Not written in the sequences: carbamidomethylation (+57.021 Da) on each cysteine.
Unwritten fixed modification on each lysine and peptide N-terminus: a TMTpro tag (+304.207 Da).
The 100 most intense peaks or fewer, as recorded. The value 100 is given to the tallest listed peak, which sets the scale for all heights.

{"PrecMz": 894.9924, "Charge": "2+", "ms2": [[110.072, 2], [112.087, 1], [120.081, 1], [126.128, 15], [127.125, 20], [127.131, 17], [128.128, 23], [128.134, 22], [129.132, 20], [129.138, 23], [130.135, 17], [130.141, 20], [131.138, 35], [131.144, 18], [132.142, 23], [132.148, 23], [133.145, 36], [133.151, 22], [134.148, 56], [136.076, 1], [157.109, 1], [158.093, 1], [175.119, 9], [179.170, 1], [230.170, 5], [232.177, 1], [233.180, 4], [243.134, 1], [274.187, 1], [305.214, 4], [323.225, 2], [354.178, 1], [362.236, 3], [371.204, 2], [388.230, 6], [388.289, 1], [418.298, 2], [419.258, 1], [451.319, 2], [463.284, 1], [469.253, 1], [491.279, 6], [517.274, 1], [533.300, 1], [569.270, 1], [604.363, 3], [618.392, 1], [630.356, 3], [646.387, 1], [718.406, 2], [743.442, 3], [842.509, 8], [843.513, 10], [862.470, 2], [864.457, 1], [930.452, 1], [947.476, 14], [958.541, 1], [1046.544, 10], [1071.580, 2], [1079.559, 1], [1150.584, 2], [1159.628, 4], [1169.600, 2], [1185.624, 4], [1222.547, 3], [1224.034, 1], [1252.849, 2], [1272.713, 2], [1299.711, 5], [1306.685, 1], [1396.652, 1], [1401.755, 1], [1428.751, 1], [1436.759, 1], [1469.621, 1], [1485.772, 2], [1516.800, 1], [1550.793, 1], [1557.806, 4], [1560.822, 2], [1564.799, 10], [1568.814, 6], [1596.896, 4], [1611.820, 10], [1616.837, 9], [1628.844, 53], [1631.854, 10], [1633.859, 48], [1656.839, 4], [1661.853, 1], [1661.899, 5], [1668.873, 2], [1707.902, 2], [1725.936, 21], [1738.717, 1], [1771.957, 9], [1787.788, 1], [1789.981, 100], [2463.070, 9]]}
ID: GELNNDVILENVR - 0.99
PTMs: only the fixed ones
Cleavages seen: 11 of 12
Source protein: Inter-alpha-trypsin inhibitor heavy chain H3 (LOC103060236, A0A9F2WBZ4)
Precursor neutral mass: 1787.970 Da
Order taken from the database: N5-D6
Marked peaks: [(134.148, "tag reporter"), (133.145, "tag reporter"), (131.138, "tag reporter"), (128.128, "tag reporter"), (132.142, "tag reporter"), (132.148, "tag reporter"), (129.138, "tag reporter"), (133.151, "tag reporter"), (128.134, "tag reporter"), (129.132, "tag reporter"), (130.141, "tag reporter"), (127.125, "tag reporter"), (131.144, "tag reporter"), (130.135, "tag reporter"), (127.131, "tag reporter"), (126.128, "tag reporter"), (947.476, "b6"), (1046.544, "b7"), (175.119, "y1"), (842.509, "y7"), (388.230, "y3"), (491.279, "b2"), (305.214, "tag ion"), (1159.628, "b8"), (1185.624, "y10"), (604.363, "b3"), (630.356, "y5"), (743.442, "y6"), (362.236, "b1"), (718.406, "b4"), (371.204, "y3-17"), (1071.580, "y9"), (1272.713, "b9"), (1401.755, "b10"), (517.274, "y4"), (274.187, "y2"), (112.087, "immonium R-17"), (158.093, "y1-17"), (930.452, "b6-17"), (463.284, "a2"), (157.109, "y1-18")]

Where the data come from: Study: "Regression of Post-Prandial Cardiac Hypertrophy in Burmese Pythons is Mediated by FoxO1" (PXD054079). The sample was obtained from Python bivittatus. Sample conditions: material: heart ventricle tissue; mixed: pooled feeding timepoints (TMT multiplex). Proteins were subjected to digestion with trypsin. The mass spectrometer used for acquisition was Q Exactive HF-X. The peak lists were processed by MaxQuant, which moves fragments of known charge to their 1+ m/z.